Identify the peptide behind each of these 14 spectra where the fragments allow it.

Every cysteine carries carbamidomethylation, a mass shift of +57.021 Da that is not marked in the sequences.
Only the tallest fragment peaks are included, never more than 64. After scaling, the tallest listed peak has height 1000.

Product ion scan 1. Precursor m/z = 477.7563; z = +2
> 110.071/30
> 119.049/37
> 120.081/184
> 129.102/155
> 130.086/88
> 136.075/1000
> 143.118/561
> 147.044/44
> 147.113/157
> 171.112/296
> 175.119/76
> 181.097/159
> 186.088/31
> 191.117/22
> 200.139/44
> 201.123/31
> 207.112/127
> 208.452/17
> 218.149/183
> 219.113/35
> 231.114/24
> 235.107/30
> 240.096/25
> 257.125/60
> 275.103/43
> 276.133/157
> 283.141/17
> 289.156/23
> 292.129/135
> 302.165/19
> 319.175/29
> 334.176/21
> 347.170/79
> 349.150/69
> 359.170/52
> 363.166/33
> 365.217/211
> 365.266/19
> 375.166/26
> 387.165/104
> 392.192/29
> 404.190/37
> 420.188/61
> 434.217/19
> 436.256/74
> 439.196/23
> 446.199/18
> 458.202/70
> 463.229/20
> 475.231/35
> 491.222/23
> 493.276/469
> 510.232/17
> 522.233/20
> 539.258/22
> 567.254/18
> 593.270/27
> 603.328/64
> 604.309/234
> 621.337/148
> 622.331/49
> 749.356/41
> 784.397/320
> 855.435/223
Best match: VAYQGAFAK [very strong]
Explained peaks:
| m/z | ion |
|---|---|
| 120.081 | Imm-F |
| 129.102 | y1-H2O |
| 130.086 | y1-NH3 |
| 136.075 | Imm-Y |
| 143.118 | a2 |
| 147.113 | y1 |
| 171.112 | b2 |
| 186.088 | int QG |
| 191.117 | int AF-CO |
| 200.139 | y2-H2O |
| 201.123 | y2-NH3 |
| 207.112 | int AY-CO |
| 218.149 | y2 |
| 219.113 | int AF |
| 235.107 | int AY |
| 257.125 | int QGA |
| 276.133 | int GAF |
| 292.129 | int YQ |
| 334.176 | b3 |
| 347.170 | int GAFA |
| 349.150 | int YQG |
| 363.166 | int AYQ |
| 365.217 | y3 |
| 404.190 | int QGAF |
| 420.188 | int AYQG |
| 436.256 | y4 |
| 493.276 | y5 |
| 604.309 | y6-NH3 |
| 621.337 | y6 |
| 784.397 | y7 |
| 855.435 | y8 |

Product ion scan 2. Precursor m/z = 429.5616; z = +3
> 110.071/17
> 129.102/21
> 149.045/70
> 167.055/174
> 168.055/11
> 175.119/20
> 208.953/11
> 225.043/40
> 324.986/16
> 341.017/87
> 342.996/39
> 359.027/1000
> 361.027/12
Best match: IGEAGNKDDLVR [weak]
Explained peaks:
| m/z | ion |
|---|---|
| 175.119 | y1 |

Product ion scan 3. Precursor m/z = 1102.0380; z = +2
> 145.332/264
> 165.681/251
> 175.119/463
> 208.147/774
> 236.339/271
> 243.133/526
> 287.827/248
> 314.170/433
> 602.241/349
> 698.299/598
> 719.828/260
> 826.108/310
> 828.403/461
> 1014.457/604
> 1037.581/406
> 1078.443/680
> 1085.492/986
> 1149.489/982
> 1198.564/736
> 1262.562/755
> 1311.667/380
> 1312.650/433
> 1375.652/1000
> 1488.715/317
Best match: LEANSEAILLANEQDM[Oxidation]AQAR [strong]
Explained peaks:
| m/z | ion |
|---|---|
| 175.119 | y1 |
| 243.133 | b2 |
| 314.170 | b3 |
| 698.299 | b7-NH3 |
| 828.403 | b8 |
| 1014.457 | y9-CH4SO |
| 1078.443 | y9 |
| 1085.492 | y10-CH4SO |
| 1149.489 | y10 |
| 1262.562 | y11 |
| 1375.652 | y12 |
| 1488.715 | y13 |

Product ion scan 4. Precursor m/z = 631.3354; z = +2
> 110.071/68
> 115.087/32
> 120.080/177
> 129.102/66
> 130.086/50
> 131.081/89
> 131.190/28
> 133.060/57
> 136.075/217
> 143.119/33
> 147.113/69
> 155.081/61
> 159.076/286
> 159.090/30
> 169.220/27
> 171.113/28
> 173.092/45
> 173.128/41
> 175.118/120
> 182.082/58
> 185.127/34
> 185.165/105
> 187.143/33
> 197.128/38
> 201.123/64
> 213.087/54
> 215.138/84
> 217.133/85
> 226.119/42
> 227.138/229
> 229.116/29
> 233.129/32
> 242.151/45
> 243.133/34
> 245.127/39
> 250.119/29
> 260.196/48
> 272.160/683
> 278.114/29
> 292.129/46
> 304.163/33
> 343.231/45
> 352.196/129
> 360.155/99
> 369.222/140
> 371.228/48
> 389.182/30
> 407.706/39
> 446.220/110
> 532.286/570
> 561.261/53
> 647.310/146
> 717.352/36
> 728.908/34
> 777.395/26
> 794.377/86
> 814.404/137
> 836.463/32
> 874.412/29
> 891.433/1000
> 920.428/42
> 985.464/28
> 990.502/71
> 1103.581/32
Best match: SALVPFDYPPR [very strong]
Explained peaks:
| m/z | ion |
|---|---|
| 120.080 | Imm-F |
| 131.081 | a2 |
| 136.075 | Imm-Y |
| 159.076 | b2 |
| 175.118 | y1 |
| 185.127 | int AL |
| 197.128 | int VP |
| 217.133 | int PF-CO |
| 245.127 | int PF |
| 272.160 | b3 |
| 343.231 | a4 |
| 352.196 | y3-NH3 |
| 360.155 | int PFD |
| 369.222 | y3 |
| 371.228 | b4 |
| 389.182 | y6-NH3++ |
| 446.220 | y7++ |
| 532.286 | y4 |
| 647.310 | y5 |
| 794.377 | y6 |
| 874.412 | y7-NH3 |
| 891.433 | y7 |
| 990.502 | b9 |
| 1103.581 | y9 |

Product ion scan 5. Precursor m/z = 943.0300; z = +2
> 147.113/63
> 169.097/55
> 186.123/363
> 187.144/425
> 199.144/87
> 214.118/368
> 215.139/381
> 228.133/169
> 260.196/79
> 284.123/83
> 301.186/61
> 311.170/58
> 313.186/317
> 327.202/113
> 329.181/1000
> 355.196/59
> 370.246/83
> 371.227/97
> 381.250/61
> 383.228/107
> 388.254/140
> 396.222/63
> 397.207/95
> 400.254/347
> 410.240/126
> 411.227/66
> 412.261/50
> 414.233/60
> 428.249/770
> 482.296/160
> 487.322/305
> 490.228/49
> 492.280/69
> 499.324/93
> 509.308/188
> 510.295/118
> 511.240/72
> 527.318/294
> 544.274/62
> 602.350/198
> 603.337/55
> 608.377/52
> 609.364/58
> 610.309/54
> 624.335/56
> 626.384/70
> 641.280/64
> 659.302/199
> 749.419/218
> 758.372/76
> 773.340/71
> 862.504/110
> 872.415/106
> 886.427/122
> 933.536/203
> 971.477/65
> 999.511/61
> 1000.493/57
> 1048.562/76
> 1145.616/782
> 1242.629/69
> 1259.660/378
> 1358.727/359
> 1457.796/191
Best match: TLNVVVNPDALFDVQIK [very strong]
Explained peaks:
| m/z | ion |
|---|---|
| 147.113 | y1 |
| 186.123 | int NV-CO |
| 187.144 | a2 |
| 199.144 | int VV |
| 214.118 | int NV |
| 215.139 | b2 |
| 228.133 | int LN |
| 260.196 | y2 |
| 284.123 | int PDA |
| 301.186 | a3 |
| 311.170 | b3-H2O |
| 313.186 | int NVV |
| 327.202 | int LNV |
| 329.181 | b3 |
| 370.246 | y3-H2O |
| 371.227 | y3-NH3 |
| 388.254 | y3 |
| 397.207 | int PDAL |
| 400.254 | a4 |
| 410.240 | b4-H2O |
| 411.227 | b4-NH3 |
| 428.249 | b4 |
| 487.322 | y4 |
| 490.228 | int FDVQ |
| 499.324 | a5 |
| 509.308 | b5-H2O |
| 510.295 | b5-NH3 |
| 527.318 | b5 |
| 544.274 | int PDALF |
| 602.350 | y5 |
| 608.377 | b6-H2O |
| 609.364 | b6-NH3 |
| 626.384 | b6 |
| 659.302 | int PDALFD |
| 749.419 | y6 |
| 862.504 | y7 |
| 933.536 | y8 |
| 1048.562 | y9 |
| 1145.616 | y10 |
| 1242.629 | y11-NH3 |
| 1259.660 | y11 |
| 1358.727 | y12 |
| 1457.796 | y13 |

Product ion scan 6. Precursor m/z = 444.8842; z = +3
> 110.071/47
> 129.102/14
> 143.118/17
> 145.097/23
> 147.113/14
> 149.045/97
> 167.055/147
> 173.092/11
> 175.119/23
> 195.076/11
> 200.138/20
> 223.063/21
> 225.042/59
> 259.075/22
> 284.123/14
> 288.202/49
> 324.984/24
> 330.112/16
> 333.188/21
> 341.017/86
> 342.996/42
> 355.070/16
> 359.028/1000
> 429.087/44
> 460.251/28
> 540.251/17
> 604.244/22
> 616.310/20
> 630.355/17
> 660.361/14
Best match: RM[Oxidation]NGELPADWK [strong]
Explained peaks:
| m/z | ion |
|---|---|
| 129.102 | y1-H2O |
| 147.113 | y1 |
| 333.188 | y2 |
| 540.251 | b5-CH4SO |
| 604.244 | b5 |
| 616.310 | y5 |

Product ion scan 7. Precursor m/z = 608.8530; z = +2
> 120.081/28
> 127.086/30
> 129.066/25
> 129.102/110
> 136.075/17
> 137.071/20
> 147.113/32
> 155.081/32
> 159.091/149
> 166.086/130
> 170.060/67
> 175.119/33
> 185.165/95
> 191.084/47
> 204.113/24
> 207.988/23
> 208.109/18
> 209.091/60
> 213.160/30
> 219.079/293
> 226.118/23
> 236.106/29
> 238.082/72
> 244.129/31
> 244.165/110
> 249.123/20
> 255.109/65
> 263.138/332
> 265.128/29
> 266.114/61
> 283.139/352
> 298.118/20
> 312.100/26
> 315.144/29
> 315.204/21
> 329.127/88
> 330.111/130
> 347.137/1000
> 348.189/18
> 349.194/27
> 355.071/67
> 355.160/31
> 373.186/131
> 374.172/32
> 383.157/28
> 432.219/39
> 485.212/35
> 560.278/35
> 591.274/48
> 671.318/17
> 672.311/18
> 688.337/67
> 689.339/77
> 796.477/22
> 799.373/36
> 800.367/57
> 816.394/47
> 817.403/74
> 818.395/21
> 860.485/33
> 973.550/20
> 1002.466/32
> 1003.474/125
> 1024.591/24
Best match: KDITVVM[Oxidation]VAPK [strong]
Explained peaks:
| m/z | ion |
|---|---|
| 129.102 | y1-H2O |
| 147.113 | y1 |
| 226.118 | b2-H2O |
| 244.129 | b2 |
| 244.165 | y2 |
| 315.204 | y3 |
| 860.485 | y8 |
| 973.550 | b9 |

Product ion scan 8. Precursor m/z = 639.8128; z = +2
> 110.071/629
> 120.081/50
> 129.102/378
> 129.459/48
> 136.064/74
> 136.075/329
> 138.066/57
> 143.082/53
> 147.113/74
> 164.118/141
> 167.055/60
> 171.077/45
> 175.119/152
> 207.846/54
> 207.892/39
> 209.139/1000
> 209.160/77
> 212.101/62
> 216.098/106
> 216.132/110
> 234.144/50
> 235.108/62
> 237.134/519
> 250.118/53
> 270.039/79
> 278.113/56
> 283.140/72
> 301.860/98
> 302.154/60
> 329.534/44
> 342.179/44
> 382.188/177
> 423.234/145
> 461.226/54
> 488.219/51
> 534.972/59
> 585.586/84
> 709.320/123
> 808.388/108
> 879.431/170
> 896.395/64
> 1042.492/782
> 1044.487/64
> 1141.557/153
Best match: HVYAVGNDTFR [very strong]
Explained peaks:
| m/z | ion |
|---|---|
| 110.071 | Imm-H |
| 120.081 | Imm-F |
| 136.075 | Imm-Y |
| 175.119 | y1 |
| 209.139 | a2 |
| 235.108 | int YA |
| 237.134 | b2 |
| 382.188 | b3-H2O |
| 423.234 | y3 |
| 709.320 | y6 |
| 808.388 | y7 |
| 879.431 | y8 |
| 1042.492 | y9 |
| 1141.557 | y10 |

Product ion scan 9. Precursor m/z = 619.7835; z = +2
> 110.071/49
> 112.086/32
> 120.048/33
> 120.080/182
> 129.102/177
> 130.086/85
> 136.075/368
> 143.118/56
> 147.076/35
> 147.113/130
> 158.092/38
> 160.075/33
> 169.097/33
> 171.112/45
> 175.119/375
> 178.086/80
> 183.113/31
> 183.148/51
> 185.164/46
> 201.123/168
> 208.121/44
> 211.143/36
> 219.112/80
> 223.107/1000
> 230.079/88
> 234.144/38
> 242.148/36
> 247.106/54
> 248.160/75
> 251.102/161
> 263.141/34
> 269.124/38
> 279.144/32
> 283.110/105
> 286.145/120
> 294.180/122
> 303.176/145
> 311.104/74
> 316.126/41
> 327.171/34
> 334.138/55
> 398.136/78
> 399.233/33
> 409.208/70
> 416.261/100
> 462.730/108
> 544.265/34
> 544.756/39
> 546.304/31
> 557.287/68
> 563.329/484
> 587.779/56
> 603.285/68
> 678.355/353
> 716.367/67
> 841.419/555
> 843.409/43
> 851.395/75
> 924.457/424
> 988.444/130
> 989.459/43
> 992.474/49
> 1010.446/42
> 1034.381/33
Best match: SYM[Oxidation]YDFIQR [strong]
Explained peaks:
| m/z | ion |
|---|---|
| 112.086 | Imm-R-NH3 |
| 120.080 | Imm-F |
| 136.075 | Imm-Y |
| 158.092 | y1-NH3 |
| 175.119 | y1 |
| 223.107 | a2 |
| 242.148 | int IQ |
| 251.102 | b2 |
| 283.110 | int YM[Oxidation]-CO |
| 303.176 | y2 |
| 311.104 | int YM[Oxidation] |
| 334.138 | b3-CH4SO |
| 398.136 | b3 |
| 399.233 | y3-NH3 |
| 416.261 | y3 |
| 546.304 | y4-NH3 |
| 563.329 | y4 |
| 587.779 | prec-CH4SO++ |
| 678.355 | y5 |
| 841.419 | y6 |
| 924.457 | y7-CH4SO |
| 988.444 | y7 |

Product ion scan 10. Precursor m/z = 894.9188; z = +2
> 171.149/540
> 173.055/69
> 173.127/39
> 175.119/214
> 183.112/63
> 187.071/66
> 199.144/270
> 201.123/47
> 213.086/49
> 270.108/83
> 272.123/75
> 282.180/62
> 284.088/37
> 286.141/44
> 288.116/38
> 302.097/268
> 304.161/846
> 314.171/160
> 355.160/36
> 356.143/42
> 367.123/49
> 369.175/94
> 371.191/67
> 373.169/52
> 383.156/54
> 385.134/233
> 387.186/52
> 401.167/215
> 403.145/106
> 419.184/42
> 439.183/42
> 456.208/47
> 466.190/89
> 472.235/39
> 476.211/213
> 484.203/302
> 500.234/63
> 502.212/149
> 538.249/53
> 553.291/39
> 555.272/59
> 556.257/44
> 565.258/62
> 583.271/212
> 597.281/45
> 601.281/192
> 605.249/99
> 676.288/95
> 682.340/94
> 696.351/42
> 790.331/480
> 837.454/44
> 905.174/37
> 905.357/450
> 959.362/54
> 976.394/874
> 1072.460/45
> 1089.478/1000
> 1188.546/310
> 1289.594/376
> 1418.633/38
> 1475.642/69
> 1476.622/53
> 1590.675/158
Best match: VVDGETVLADNAEGDER [very strong]
Explained peaks:
| m/z | ion |
|---|---|
| 171.149 | a2 |
| 173.055 | int DG |
| 173.127 | int TV-CO |
| 175.119 | y1 |
| 183.112 | int TV-H2O |
| 187.071 | int GE |
| 199.144 | b2 |
| 201.123 | int TV |
| 270.108 | int GET-H2O |
| 272.123 | int VDG |
| 284.088 | int DGE-H2O |
| 288.116 | int GET |
| 302.097 | int DGE |
| 304.161 | y2 |
| 314.171 | b3 |
| 371.191 | b4 |
| 387.186 | int GETV |
| 401.167 | int VDGE |
| 403.145 | int DGET |
| 419.184 | y3 |
| 476.211 | y4 |
| 500.234 | b5 |
| 583.271 | b6-H2O |
| 601.281 | b6 |
| 605.249 | y5 |
| 676.288 | y6 |
| 682.340 | b7-H2O |
| 790.331 | y7 |
| 905.357 | y8 |
| 959.362 | y9-NH3 |
| 976.394 | y9 |
| 1072.460 | y10-NH3 |
| 1089.478 | y10 |
| 1188.546 | y11 |
| 1289.594 | y12 |
| 1418.633 | y13 |
| 1590.675 | y15 |

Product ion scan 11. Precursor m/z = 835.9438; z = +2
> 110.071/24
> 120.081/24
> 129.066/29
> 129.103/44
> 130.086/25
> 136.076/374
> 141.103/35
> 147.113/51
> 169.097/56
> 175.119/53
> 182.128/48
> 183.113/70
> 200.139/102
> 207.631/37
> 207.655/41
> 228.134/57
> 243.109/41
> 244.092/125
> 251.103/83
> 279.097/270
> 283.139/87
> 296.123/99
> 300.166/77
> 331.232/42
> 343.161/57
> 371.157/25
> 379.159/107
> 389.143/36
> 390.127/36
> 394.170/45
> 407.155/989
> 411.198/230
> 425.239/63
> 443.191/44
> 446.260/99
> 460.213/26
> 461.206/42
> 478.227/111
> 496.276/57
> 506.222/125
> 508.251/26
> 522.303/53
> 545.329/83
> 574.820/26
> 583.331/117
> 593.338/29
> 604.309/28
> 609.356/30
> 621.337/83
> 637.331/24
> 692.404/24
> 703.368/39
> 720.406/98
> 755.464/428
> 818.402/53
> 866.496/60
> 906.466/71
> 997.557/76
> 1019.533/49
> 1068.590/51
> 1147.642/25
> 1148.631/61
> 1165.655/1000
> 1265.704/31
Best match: YDQVPANQPIVDALK [very strong]
Explained peaks:
| m/z | ion |
|---|---|
| 129.103 | y1-H2O |
| 130.086 | y1-NH3 |
| 136.076 | Imm-Y |
| 141.103 | int PA-CO |
| 147.113 | y1 |
| 169.097 | int PA |
| 200.139 | int QV-CO |
| 228.134 | int QV |
| 243.109 | int NQ |
| 244.092 | int DQ |
| 251.103 | a2 |
| 279.097 | b2 |
| 283.139 | int PAN |
| 331.232 | y3 |
| 343.161 | int DQV |
| 379.159 | a3 |
| 389.143 | b3-H2O |
| 390.127 | b3-NH3 |
| 407.155 | b3 |
| 411.198 | int PANQ |
| 425.239 | int PIVD |
| 446.260 | y4 |
| 478.227 | a4 |
| 496.276 | int PIVDA |
| 506.222 | b4 |
| 508.251 | int PANQP |
| 545.329 | y5 |
| 574.820 | y11-NH3++ |
| 583.331 | y11++ |
| 609.356 | int PIVDAL |
| 621.337 | int PANQPI |
| 755.464 | y7 |
| 866.496 | y8-NH3 |
| 997.557 | y9 |
| 1147.642 | y11-H2O |
| 1148.631 | y11-NH3 |
| 1165.655 | y11 |

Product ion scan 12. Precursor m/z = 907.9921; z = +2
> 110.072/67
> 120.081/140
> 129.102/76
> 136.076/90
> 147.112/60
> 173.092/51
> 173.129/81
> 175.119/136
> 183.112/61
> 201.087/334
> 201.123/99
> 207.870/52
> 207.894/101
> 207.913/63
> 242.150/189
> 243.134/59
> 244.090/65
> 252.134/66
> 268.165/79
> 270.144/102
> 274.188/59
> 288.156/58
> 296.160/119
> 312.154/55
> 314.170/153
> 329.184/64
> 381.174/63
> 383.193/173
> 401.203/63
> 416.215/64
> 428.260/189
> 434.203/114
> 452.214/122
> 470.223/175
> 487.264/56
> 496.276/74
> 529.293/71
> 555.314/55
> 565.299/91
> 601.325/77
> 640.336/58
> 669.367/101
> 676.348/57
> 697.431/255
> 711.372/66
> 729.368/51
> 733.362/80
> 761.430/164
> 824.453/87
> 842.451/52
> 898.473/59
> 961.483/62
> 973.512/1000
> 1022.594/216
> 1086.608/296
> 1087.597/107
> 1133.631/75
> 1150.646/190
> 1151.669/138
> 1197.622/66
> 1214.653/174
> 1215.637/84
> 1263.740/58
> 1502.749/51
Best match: EALSSLQLPDGM[Oxidation]GLIVR [very strong]
Explained peaks:
| m/z | ion |
|---|---|
| 173.092 | a2 |
| 173.129 | int LS-CO |
| 175.119 | y1 |
| 183.112 | int LS-H2O |
| 201.087 | b2 |
| 201.123 | int LS |
| 242.150 | int LQ |
| 270.144 | int LSS-H2O |
| 274.188 | y2 |
| 288.156 | int LSS |
| 296.160 | b3-H2O |
| 314.170 | b3 |
| 329.184 | int SLQ |
| 383.193 | b4-H2O |
| 401.203 | b4 |
| 416.215 | int SSLQ |
| 470.223 | b5-H2O |
| 487.264 | y9++ |
| 601.325 | b6 |
| 697.431 | y7-CH4SO |
| 711.372 | b7-H2O |
| 729.368 | b7 |
| 761.430 | y7 |
| 824.453 | b8-H2O |
| 842.451 | b8 |
| 973.512 | y9 |
| 1022.594 | y10-CH4SO |
| 1086.608 | y10 |
| 1197.622 | y11-NH3 |
| 1214.653 | y11 |
| 1263.740 | y12-CH4SO |

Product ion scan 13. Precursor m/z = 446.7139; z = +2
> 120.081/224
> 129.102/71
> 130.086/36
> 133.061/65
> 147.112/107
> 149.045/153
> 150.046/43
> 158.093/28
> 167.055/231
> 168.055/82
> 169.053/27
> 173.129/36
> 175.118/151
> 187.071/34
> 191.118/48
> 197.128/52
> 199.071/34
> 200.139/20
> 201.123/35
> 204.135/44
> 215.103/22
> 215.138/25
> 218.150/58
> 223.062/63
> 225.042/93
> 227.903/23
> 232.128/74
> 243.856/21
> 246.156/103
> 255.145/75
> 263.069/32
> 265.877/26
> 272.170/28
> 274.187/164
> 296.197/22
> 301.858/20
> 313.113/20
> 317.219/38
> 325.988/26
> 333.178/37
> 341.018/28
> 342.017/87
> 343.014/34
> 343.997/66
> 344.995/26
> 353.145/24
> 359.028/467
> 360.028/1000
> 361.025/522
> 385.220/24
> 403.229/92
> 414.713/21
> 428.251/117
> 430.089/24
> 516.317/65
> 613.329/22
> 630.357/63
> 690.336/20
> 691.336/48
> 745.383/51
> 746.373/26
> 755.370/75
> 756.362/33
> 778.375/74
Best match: M[Oxidation]DNIEVR [strong]
Explained peaks:
| m/z | ion |
|---|---|
| 158.093 | y1-NH3 |
| 175.118 | y1 |
| 199.071 | b2-CH4SO |
| 263.069 | b2 |
| 274.187 | y2 |
| 313.113 | b3-CH4SO |
| 385.220 | y3-H2O |
| 403.229 | y3 |
| 414.713 | prec-CH4SO++ |
| 516.317 | y4 |
| 613.329 | y5-NH3 |
| 630.357 | y5 |
| 745.383 | y6 |

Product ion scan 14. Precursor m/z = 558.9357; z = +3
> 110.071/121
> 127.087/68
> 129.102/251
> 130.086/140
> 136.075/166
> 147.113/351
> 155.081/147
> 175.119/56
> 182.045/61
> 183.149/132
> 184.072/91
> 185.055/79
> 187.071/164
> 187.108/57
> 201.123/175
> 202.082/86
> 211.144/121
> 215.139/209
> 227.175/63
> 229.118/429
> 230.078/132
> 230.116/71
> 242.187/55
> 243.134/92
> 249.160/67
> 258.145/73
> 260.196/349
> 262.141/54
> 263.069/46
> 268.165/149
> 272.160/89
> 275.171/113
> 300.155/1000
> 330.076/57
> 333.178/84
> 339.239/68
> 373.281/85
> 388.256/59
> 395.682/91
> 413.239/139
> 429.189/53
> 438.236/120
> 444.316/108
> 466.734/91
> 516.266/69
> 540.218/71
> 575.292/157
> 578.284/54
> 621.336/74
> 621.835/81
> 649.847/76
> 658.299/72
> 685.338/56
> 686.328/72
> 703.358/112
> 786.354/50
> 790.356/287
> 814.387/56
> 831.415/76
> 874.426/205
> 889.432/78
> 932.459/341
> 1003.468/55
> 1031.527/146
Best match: NDM[Oxidation]GPLVTQQHYQK [very strong]
Explained peaks:
| m/z | ion |
|---|---|
| 110.071 | Imm-H |
| 129.102 | y1-H2O |
| 130.086 | y1-NH3 |
| 136.075 | Imm-Y |
| 147.113 | y1 |
| 202.082 | a2 |
| 230.078 | b2 |
| 258.145 | y2-NH3 |
| 268.165 | int GPL |
| 275.171 | y2 |
| 429.189 | int QHY |
| 438.236 | y3 |
| 466.734 | y7++ |
| 516.266 | y8++ |
| 575.292 | y4 |
| 621.336 | y10++ |
| 621.835 | y10++ 13C |
| 649.847 | y11++ |
| 686.328 | y5-NH3 |
| 703.358 | y5 |
| 814.387 | y6-NH3 |
| 831.415 | y6 |
| 932.459 | y7 |
| 1031.527 | y8 |

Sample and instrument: The sample was digested using trypsin. Run on Q Exactive, fragmented with HCD.